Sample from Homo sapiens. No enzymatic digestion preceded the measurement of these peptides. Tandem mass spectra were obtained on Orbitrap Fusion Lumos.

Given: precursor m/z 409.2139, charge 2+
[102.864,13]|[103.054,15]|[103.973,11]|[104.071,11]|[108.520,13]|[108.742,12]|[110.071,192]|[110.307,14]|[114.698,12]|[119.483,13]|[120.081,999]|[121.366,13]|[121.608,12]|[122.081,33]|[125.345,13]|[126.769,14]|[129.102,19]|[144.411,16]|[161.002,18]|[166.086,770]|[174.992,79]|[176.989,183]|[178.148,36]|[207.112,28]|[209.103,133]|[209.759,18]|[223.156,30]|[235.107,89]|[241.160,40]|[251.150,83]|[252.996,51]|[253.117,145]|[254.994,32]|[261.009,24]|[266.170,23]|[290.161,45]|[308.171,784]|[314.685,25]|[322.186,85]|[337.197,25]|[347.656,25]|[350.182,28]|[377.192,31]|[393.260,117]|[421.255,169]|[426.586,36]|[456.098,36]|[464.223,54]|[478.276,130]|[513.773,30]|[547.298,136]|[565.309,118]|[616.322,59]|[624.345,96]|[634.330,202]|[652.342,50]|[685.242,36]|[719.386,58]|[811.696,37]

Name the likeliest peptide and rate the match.
VAHIGSSF (confident)

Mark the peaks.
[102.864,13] unassigned|[103.054,15] unassigned|[103.973,11] unassigned|[104.071,11] unassigned|[108.520,13] unassigned|[108.742,12] unassigned|[110.071,192] imm. H|[110.307,14] unassigned|[114.698,12] unassigned|[119.483,13] unassigned|[120.081,999] imm. F|[121.366,13] unassigned|[121.608,12] unassigned|[122.081,33] unassigned|[125.345,13] unassigned|[126.769,14] unassigned|[129.102,19] unassigned|[144.411,16] unassigned|[161.002,18] unassigned|[166.086,770] y1|[174.992,79] unassigned|[176.989,183] unassigned|[178.148,36] unassigned|[207.112,28] unassigned|[209.103,133] int(AH)|[209.759,18] unassigned|[223.156,30] int(HI-CO)|[235.107,89] y2-H2O|[241.160,40] unassigned|[251.150,83] int(HI)|[252.996,51] unassigned|[253.117,145] y2|[254.994,32] unassigned|[261.009,24] unassigned|[266.170,23] unassigned|[290.161,45] b3-H2O|[308.171,784] b3|[314.685,25] unassigned|[322.186,85] int(AHI)|[337.197,25] unassigned|[347.656,25] unassigned|[350.182,28] unassigned|[377.192,31] unassigned|[393.260,117] a4|[421.255,169] b4|[426.586,36] unassigned|[456.098,36] unassigned|[464.223,54] unassigned|[478.276,130] b5|[513.773,30] unassigned|[547.298,136] b6-H2O|[565.309,118] b6|[616.322,59] unassigned|[624.345,96] a7|[634.330,202] b7-H2O|[652.342,50] b7|[685.242,36] unassigned|[719.386,58] unassigned|[811.696,37] unassigned

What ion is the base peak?
The annotation at m/z 120.081 is imm. F, which stands for the immonium ion of phenylalanine.

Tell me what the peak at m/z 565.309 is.
Identity of m/z 565.309: b6 - the first 6 residues (VAHIGS), charge 1+.

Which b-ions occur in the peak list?
b3, b4, b5, b6 and b7.

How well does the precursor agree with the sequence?
Referenced to the computed m/z of 409.2138, the error is +0.3 ppm.